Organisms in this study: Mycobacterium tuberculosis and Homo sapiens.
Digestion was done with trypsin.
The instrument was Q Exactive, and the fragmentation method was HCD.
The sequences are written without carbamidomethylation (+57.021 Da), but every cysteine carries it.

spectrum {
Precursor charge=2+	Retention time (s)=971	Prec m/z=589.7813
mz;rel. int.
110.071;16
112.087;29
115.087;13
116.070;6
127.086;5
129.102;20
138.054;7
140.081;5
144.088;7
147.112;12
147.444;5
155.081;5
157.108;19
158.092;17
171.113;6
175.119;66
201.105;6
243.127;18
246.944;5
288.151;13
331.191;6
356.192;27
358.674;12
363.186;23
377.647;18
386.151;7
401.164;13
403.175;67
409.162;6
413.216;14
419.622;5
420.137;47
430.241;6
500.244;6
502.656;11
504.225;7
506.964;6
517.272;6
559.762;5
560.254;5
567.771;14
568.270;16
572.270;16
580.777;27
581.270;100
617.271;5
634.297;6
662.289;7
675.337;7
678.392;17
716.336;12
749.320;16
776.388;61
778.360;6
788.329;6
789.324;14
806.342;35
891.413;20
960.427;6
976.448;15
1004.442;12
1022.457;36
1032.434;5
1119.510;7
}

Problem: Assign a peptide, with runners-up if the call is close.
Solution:
- RMDTSASGPTR (confidence 0.99)

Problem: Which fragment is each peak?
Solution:
581.270	precursor-NH3²⁺
403.175	b3
175.119	y1
776.388	y8
1022.457	y10
806.342	b8
112.087	immonium R-NH3
580.777	precursor-H2O²⁺
356.192	y3-NH3
891.413	y9
157.108	y1-H2O
158.092	y1-NH3
749.320	b7
976.448	a10
413.216	y4-NH3
789.324	b8-NH3
288.151	b2
1004.442	b10
675.337	y7
662.289	b6
504.225	b4
386.151	b3-NH3
430.241	y4
500.244	y5-NH3
788.329	b8-H2O
634.297	a6
517.272	y5
155.081	internal-GP
127.086	internal-GP-CO

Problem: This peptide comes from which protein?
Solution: BPI fold-containing family B member 1 (BPIFB1, Q8TDL5, Homo sapiens), residues 142 to 152.

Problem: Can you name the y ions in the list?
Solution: y1, y4, y5, y7, y8, y9 and y10.